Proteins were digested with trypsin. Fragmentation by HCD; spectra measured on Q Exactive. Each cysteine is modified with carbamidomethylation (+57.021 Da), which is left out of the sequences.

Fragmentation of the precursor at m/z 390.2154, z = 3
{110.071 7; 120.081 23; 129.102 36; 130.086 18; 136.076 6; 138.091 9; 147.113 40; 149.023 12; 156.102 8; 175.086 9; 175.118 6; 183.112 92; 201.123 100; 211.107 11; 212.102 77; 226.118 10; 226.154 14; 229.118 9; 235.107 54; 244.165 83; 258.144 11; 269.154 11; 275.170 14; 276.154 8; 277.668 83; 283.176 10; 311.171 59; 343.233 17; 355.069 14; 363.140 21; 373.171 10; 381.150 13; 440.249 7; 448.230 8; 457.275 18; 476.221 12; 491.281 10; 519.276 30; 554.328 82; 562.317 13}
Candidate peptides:
#1 ENHIIASGSIK 0.90
Mods: none | Elemental formula: C50H85N15O17 | Explained intensity: 16% | Backbone bonds with an ion: 4 of 10 | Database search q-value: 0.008 | Residues whose order the peaks leave open: E1-H3, S7-I10
Explained peaks:
147.11,y1
491.28,y5
562.32,y6
381.15,b3
129.10,y1-H2O
130.09,y1-NH3
363.14,b3-H2O
476.22,b4-H2O
110.07,immonium H